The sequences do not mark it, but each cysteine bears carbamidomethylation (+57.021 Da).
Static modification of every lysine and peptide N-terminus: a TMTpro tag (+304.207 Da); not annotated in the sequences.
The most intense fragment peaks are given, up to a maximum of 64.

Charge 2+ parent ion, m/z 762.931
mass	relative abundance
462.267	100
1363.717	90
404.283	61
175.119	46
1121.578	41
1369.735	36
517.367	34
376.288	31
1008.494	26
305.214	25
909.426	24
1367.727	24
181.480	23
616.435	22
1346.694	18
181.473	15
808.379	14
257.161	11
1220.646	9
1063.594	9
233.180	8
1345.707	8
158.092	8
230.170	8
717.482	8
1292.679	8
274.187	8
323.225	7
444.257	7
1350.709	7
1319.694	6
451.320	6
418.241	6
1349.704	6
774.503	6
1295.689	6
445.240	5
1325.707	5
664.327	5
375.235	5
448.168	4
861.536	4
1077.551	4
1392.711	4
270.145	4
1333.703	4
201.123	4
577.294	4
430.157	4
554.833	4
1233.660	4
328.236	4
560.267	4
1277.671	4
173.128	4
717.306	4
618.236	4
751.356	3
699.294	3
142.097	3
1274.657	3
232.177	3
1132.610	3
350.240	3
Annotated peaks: 158.092: y_1-NH3 | 173.128: int. VT-CO | 175.119: y_1 | 201.123: int. VT | 257.161: y_2-NH3 | 274.187: y_2 | 305.214: tag ion | 375.235: y_3 | 376.288: a_1 | 404.283: b_1 | 444.257: y_4-H2O | 445.240: y_4-NH3 | 462.267: y_4 | 517.367: b_2 | 560.267: y_5-NH3 | 577.294: y_5 | 616.435: b_3 | 664.327: y_6 | 717.482: b_4 | 751.356: y_7 | 774.503: b_5 | 808.379: y_8 | 861.536: b_6 | 909.426: y_9 | 1008.494: y_10 | 1063.594: b_8 | 1121.578: y_11 | 1132.610: b_9-H2O | 1233.660: b_10-H2O
Peptide matches:
1) VIVTGSSDSTVR (0.99)
PTMs: only the fixed ones
Molecular formula: C58[13C]7H114N16[15N]2O23
Monoisotopic mass: 1523.8480 Da
Matched intensity: 59%
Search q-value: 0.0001
Measured neutral mass: 1523.847 Da
Residues the ladder does not order: none

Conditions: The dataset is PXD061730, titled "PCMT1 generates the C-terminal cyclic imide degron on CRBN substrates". The study's record names Homo sapiens and Mus musculus. The sample: run type: fraction series; material: hippocampus; tmt channels: wild type and Crbn knockout mice (4 each); fraction: 7. The digesting enzyme was trypsin. Instrument and fragmentation method: Orbitrap Eclipse, HCD.